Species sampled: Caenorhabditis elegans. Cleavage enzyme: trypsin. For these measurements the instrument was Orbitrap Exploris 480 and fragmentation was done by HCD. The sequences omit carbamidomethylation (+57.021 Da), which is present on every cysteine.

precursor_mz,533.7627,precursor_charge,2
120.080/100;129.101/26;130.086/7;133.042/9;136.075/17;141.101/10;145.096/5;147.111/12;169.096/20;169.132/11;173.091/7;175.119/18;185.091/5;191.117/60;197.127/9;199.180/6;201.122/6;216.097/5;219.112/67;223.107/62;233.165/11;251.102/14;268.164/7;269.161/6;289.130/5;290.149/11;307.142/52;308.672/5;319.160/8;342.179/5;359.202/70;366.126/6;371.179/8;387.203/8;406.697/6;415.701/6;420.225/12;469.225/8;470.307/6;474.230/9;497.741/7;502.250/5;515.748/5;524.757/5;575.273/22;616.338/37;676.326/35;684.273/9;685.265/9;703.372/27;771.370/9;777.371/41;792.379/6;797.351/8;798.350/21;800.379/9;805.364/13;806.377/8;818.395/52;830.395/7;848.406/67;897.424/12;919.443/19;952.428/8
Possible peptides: {"FAATTTDPSR": "99%"}
Modified residues: none
Error: +1.6 ppm
Matched intensity: 49%
Bond coverage: 9 of 9
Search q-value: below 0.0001
Source protein: Stress-activated map kinase-interacting protein 1 homolog (sinh-1, Q9NA80)
Organism: Caenorhabditis elegans
Labelled peaks:
120.080 immonium F
145.096 int AT-28
173.091 int AT
175.119 y1
185.091 int PS
191.117 a2
219.112 b2
290.149 b3
342.179 y3-17
359.202 y3
415.701 y8-18^2
474.230 y4
524.757 prec-18^2
575.273 y5
676.326 y6
777.371 y7
805.364 b8
830.395 y8-18
848.406 y8
919.443 y9